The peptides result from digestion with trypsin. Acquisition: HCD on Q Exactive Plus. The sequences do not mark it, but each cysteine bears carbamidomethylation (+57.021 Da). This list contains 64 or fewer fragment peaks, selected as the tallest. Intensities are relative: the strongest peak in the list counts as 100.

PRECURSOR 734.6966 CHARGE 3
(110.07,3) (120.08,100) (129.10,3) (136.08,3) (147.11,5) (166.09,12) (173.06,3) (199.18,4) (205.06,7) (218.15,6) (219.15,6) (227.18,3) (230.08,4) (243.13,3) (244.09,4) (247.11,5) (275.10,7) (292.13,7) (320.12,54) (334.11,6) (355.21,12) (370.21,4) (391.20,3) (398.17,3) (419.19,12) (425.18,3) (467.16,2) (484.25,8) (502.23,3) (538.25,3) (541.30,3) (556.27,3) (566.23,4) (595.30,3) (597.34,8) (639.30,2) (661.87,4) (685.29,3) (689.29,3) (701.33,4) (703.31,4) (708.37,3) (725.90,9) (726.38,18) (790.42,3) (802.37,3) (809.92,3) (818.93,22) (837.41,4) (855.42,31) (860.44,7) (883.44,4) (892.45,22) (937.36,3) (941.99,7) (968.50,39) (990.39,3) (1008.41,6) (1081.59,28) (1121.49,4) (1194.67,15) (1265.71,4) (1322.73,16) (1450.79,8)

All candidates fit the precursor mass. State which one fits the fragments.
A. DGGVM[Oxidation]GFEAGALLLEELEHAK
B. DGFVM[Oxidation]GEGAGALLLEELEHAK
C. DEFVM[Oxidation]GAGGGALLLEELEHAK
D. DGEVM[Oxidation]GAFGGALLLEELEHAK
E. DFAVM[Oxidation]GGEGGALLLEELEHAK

DGFVM[Oxidation]GEGAGALLLEELEHAK, labeled B. In terms of matched b and y ions, the counts are 18 for A, 27 for B, 17 for C, 18 for D and 17 for E.

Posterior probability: 99%
Labelled peaks: 147.11 = y1+; 218.15 = y2+; 355.21 = y3+; 484.25 = y4+; 597.34 = y5+; 726.38 = y6+; 855.42 = y7+; 968.50 = y8+; 1081.59 = y9+; 541.30 = y9++; 1194.67 = y10+; 1265.71 = y11+; 1322.73 = y12+; 661.87 = y12++; 1450.79 = y14+; 725.90 = y14++; 790.42 = y15++; 818.93 = y16++; 892.45 = y17++; 941.99 = y18++; 173.06 = b2+; 320.12 = b3+; 419.19 = b4+; 566.23 = b5+; 937.36 = b10+; 1008.41 = b11+; 1121.49 = b12+; 129.10 = y1-H2O+; 708.37 = y6-H2O+; 837.41 = y7-H2O+; 809.92 = y16-H2O++; 860.44 = y17-CH4SO++; 883.44 = y17-H2O++; 502.23 = b5-CH4SO+; 990.39 = b11-H2O+; 292.13 = a3+; 391.20 = a4+; 199.18 = int. LL-CO; 205.06 = int. M[Oxidation]G; 227.18 = int. LL; 243.13 = int. LE; 244.09 = int. GEG; 247.11 = int. VM[Oxidation]; 334.11 = int. M[Oxidation]GE; 110.07 = Imm-H; 120.08 = Imm-F